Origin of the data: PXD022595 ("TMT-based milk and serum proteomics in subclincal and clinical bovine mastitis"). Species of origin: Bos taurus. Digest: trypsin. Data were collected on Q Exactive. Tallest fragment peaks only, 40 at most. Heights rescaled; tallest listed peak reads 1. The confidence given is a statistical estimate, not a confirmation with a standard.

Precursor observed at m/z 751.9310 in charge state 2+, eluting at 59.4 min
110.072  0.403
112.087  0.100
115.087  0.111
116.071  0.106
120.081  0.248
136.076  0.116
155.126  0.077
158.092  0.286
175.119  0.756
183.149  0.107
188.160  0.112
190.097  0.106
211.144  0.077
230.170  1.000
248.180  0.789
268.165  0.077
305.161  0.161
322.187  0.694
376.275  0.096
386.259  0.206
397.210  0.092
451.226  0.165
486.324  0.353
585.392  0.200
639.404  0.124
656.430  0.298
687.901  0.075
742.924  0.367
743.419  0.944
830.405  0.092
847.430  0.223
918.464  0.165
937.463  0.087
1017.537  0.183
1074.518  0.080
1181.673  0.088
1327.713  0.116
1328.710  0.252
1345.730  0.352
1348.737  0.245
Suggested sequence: QK(+229.16)VAPLGEEFR - secure
Molecular formula: C65[13C]4H112N17[15N]O19; Cleavages seen: 7 of 10; Neutral mass: 1501.847 Da; Order not fixed by the main ion series: P5-E8
Annotated peaks: 112.087 (immonium R-NH3); 120.081 (immonium F); 158.092 (y1-NH3+); 175.119 (y1+); 183.149 (int PL-CO); 211.144 (int PL); 230.170 (whole tag); 268.165 (int VAP); 305.161 (y2-NH3+); 322.187 (y2+); 397.210 (int PLGE); 451.226 (y3+); 486.324 (b2+); 585.392 (b3+); 639.404 (b4-NH3+); 656.430 (b4+); 687.901 (y10++); 742.924 (p-H2O++); 743.419 (p-NH3++); 830.405 (y7-NH3+); 847.430 (y7+); 918.464 (y8+); 1017.537 (y9+); 1181.673 (b9+)